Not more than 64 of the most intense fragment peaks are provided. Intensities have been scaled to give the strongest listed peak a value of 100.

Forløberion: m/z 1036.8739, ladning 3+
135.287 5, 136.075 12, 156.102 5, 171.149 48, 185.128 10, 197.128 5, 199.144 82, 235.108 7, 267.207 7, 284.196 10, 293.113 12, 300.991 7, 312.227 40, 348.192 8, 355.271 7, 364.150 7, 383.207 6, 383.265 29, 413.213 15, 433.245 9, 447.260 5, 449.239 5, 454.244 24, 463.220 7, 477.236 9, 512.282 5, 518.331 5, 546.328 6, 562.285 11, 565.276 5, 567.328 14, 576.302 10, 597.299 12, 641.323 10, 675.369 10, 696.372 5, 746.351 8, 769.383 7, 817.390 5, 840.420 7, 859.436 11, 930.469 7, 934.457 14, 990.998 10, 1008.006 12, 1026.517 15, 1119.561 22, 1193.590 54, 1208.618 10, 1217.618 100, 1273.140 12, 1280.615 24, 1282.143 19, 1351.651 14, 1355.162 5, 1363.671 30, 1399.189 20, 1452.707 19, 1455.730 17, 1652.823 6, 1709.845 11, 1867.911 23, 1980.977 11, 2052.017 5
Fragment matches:
413.213 → y3
512.282 → y4
641.323 → y5
769.383 → y6
840.420 → y7
1193.590 → y10
597.299 → y10(2+)
1280.615 → y11
1351.651 → y12
1452.707 → y13
1652.823 → y14
1709.845 → y15
1867.911 → y17
934.457 → y17(2+)
1980.977 → y18
990.998 → y18(2+)
2052.017 → y19
1026.517 → y19(2+)
1119.561 → y20(2+)
1217.618 → y22(2+)
1282.143 → y23(2+)
1363.671 → y24(2+)
1399.189 → y25(2+)
1455.730 → y26(2+)
199.144 → b2
312.227 → b3
383.265 → b4
546.328 → b5
675.369 → b6
1208.618 → y22-18(2+)
1273.140 → y23-18(2+)
1355.162 → y24-17(2+)
171.149 → a2
355.271 → a4
518.331 → a5
185.128 → IA internal
197.128 → PV internal
235.108 → AY internal
284.196 → VIA internal
293.113 → YE internal
348.192 → IAY internal
364.150 → AYE internal
383.207 → PVW internal
447.260 → VIAY internal
454.244 → PVWA internal
477.236 → IAYE internal
567.328 → PVWAI internal
136.075 → Imm-Y
Potential peptides:
- VVIAYEPVWAIGTGK(+72.02)TASPQQAQEVHEK, 90%
Molecular formula: C140H218N36O44
Theoretical neutral mass: 3107.5928 Da
Mass error: +2.3 ppm
Explained intensity: 88%
Bonds covered: 20 of 27
Observed mass: 3107.600 Da
Order taken from the database: P7-V8, G12-T13, P19-Q21, H26-K28

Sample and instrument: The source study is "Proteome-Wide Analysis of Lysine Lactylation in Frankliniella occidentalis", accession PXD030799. The analysed material came from Frankliniella sp. BIOUG14947-G11. Recorded for this sample: material: whole insect; extract: anti-lactyllysine immunoaffinity enrichment. The peptides result from digestion with trypsin. Instrument: Q Exactive HF, HCD.